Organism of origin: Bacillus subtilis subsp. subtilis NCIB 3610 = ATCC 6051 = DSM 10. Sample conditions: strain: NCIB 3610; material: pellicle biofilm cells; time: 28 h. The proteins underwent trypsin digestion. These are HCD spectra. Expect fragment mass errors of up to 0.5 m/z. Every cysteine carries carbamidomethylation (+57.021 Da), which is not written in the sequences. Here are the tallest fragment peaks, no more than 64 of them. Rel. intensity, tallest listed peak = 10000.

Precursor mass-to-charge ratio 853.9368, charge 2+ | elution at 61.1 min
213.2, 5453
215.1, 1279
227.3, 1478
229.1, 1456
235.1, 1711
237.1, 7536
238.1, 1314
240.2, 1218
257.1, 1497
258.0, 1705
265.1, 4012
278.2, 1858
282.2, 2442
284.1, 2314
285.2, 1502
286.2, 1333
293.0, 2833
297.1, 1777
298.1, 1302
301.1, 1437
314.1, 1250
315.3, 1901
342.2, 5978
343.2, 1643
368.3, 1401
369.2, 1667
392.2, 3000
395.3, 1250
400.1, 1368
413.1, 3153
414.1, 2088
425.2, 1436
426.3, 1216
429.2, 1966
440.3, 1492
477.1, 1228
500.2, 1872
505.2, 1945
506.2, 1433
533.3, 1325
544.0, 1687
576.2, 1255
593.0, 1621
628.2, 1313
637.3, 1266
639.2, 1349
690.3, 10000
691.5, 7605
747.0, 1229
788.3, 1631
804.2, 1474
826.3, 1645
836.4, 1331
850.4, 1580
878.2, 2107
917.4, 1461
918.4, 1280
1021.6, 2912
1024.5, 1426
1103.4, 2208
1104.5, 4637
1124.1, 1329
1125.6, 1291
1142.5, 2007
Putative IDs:
#1 LVEYVWNIPWEMK (99%)
Modified residues: none; Mass error: +3.1 ppm; Matched intensity: 22%; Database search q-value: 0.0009; Species: Bacillus subtilis; Observed mass: 1705.859 Da
Peak identities: 690.3 is y5, 342.2 is b3, 213.2 is b2, 1103.4 is y8, 505.2 is b4, 278.2 is y2, 917.4 is y7, 576.2 is y4-NH3 or a5, 314.1 is a3